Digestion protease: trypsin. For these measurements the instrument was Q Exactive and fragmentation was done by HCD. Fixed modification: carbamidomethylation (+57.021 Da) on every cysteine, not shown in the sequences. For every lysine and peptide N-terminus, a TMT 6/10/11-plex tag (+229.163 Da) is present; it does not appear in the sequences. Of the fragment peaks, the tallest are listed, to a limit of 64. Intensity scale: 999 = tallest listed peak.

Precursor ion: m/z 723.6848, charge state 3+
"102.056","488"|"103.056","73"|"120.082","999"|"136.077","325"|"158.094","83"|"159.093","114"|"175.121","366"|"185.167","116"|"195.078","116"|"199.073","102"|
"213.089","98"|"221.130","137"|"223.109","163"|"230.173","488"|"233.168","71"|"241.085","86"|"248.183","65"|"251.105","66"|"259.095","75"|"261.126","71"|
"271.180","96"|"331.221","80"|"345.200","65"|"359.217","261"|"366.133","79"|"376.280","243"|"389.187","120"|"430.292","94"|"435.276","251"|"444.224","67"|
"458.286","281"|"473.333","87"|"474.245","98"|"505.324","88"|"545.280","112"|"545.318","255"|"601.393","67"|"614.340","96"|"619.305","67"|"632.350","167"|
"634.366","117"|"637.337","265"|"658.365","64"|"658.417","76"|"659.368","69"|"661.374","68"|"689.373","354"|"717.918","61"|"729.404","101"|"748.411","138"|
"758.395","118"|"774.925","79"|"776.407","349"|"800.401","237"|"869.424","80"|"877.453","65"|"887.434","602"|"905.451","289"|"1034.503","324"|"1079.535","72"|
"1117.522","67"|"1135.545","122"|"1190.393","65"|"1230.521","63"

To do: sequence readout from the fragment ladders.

A precursor at m/z 723.6848 with charge 3+ means a neutral mass of 2168.033 Da.

y ions: C-terminus first, starting mass water plus a proton (19.018):
y1 175.121: +156.103 = R
y3 435.276: +260.155 = a gap that could be F + L/I
y5 637.337: +202.061 = a gap that could be A + M, or D + S
y6 800.401: +163.064 = Y
y7 887.434: +87.033 = S
From the last y ion to the intact peptide (MH+): 1281.61 = a gap that this step does not resolve

Reading the b ions from the N-terminus, with a proton (1.007) as the start:
b1 359.217: +358.210 = E with the terminal +229.16
b2 458.286: +99.069 = V
b3 545.318: +87.032 = S
b4 632.350: +87.032 = S
b5 689.373: +57.023 = G
b6 776.407: +87.034 = S
b7 905.451: +129.044 = E
b8 1034.503: +129.052 = E
b9 1135.545: +101.042 = T

Across the two ladders, b 1135.545 to the complement of y 887.434: 147.07 = F

These steps get as far as EVSSGSEETFSY<gap 202.061><gap 260.155>R, leaving the gaps open.

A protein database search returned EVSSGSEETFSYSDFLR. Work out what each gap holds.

202.061: SD, 202.059 by calculation
260.155: FL, 260.152 by calculation
The peptide's calculated mass is 2168.011 Da.

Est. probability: 99%
Marked peaks:
175.12,y1
435.28,y3
637.34,y5
800.40,y6
887.43,y7
444.22,y7 2+
359.22,b1
458.29,b2
545.32,b3
632.35,b4
689.37,b5
776.41,b6
905.45,b7
1034.50,b8
1135.55,b9
158.09,y1-NH3
271.18,y2-NH3
869.42,y7-H2O
614.34,b4-H2O
758.40,b6-H2O
331.22,a1
430.29,a2
748.41,a6
877.45,a7
223.11,SY-CO internal
241.09,EE-H2O internal
251.11,SY internal
259.10,EE internal
366.13,YSD internal
102.06,immonium E
120.08,immonium F
136.08,immonium Y
230.17,intact tag